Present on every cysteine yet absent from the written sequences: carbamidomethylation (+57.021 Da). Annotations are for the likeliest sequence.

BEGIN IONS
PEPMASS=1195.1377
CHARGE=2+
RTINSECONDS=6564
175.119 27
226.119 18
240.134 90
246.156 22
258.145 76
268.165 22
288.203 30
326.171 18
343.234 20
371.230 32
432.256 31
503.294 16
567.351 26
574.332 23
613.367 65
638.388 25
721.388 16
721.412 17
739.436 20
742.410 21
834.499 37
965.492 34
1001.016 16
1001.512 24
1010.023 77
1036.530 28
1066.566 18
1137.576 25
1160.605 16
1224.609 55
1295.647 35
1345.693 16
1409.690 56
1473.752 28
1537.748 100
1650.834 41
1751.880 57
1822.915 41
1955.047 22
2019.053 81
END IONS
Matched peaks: 175.119 -> y1, 240.134 -> b3-18, 246.156 -> y2, 258.145 -> b3, 268.165 -> internal-PVA, 343.234 -> a4, 371.230 -> b4, 432.256 -> y4, 503.294 -> y5, 567.351 -> b6, 574.332 -> y6, 638.388 -> b7, 739.436 -> b8, 965.492 -> y9, 1001.016 -> y20-18(2+), 1001.512 -> y20-17(2+), 1010.023 -> y20(2+), 1036.530 -> y10, 1066.566 -> y21(2+), 1137.576 -> y11, 1160.605 -> y12-64, 1224.609 -> y12, 1295.647 -> y13, 1345.693 -> y14-64, 1409.690 -> y14, 1473.752 -> y15-64, 1537.748 -> y15, 1650.834 -> y16, 1751.880 -> y17, 1822.915 -> y18, 1955.047 -> y20-64, 2019.053 -> y20
Hits:
1) GTVLPVATIQNASTAMLM[Oxidation]AASVAR (0.55)
2) GTVLPVATIQNASTAM[Oxidation]LMAASVAR (0.45)

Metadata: Origin (species): Homo sapiens. Sample conditions: strain: U2OS; treatment: untreated; time: 0 h; extract: His10-SUMO-2 conjugate purification (denaturing). Proteolytic enzyme: trypsin. Tandem mass spectra were obtained by HCD.